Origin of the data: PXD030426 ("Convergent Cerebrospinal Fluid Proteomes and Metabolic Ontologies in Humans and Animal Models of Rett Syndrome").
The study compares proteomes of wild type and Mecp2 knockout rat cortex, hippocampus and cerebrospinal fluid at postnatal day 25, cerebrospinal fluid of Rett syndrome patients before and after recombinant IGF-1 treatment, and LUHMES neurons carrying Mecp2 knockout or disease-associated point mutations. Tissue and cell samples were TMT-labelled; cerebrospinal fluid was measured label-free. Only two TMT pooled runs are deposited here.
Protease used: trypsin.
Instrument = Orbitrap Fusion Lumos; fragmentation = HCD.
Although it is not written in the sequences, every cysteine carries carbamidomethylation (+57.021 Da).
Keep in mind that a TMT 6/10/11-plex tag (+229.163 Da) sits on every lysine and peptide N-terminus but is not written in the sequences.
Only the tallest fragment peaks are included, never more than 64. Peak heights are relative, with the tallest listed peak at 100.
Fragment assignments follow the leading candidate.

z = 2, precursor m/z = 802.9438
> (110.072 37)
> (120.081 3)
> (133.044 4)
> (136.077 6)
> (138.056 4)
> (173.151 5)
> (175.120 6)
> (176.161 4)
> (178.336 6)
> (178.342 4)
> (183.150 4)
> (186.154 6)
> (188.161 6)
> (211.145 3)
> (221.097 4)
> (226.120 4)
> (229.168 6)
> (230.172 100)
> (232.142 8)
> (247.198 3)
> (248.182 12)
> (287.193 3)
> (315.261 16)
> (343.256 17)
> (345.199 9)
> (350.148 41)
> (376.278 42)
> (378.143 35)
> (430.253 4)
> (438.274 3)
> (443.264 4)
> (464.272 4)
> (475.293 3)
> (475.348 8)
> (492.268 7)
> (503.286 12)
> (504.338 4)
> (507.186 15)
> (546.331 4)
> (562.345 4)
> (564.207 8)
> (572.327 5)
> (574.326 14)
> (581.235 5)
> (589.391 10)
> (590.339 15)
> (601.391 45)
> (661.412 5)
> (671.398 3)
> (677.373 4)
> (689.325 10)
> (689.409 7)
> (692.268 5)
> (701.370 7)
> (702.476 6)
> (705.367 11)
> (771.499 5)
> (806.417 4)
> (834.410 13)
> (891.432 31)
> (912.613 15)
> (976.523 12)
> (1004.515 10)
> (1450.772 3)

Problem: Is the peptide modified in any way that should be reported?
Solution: No, none.

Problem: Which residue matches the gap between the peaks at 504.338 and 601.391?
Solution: The separation is 97.053, consistent with proline (P) at residue mass 97.053.

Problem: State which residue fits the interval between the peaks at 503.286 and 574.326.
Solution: The separation is 71.040, consistent with alanine (A) at residue mass 71.037.

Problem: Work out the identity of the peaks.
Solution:
376.278 → y1
504.338 → y2
601.391 → y3
771.499 → y5
343.256 → b1
503.286 → b2
574.326 → b3
705.367 → b4
834.410 → b5
891.432 → b6
1004.515 → b7
315.261 → a1
475.293 → a2
546.331 → a3
677.373 → a4
806.417 → a5
976.523 → a7
133.044 → imm(C(cam))
230.172 → whole tag

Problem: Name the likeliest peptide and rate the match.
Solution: ICAMEGLPQK, 90%